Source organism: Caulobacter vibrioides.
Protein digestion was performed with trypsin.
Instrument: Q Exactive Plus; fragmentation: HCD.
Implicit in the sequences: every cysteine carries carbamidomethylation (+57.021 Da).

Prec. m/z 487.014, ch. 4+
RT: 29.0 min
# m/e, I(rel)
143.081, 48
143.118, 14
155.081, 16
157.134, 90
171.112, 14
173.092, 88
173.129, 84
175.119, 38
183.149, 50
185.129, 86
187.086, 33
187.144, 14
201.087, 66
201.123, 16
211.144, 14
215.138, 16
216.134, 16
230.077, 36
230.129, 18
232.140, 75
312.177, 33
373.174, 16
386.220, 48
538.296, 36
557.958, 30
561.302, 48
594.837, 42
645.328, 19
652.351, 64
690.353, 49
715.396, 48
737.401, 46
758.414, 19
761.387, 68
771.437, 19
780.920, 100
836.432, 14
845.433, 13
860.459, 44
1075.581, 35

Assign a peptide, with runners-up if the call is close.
{"IAAESGLDLSKVAGTGKDGR": "confident"}

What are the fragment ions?
internal AA = 143.081 | internal GL-CO = 143.118 | a2 = 157.134 | internal GL = 171.112 | internal AE-CO = 173.092 | internal LS-CO = 173.129 | y1 = 175.119 | b2 = 185.129 | internal AE = 201.087 | internal LS = 201.123 | internal SK = 216.134 | y2 = 232.140 | internal SGLD = 373.174 | y11 2+ = 538.296 | y12 2+ = 594.837 | y13 2+ = 652.351 | y7 = 690.353 | y15 2+ = 737.401 | y8 = 761.387 | y16 2+ = 780.920 | y17-H2O 2+ = 836.432 | y17 2+ = 845.433 | y9 = 860.459 | y11 = 1075.581

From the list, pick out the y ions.
y1, y2, y7, y8, y9, y11, y12, y13, y15, y16 and y17.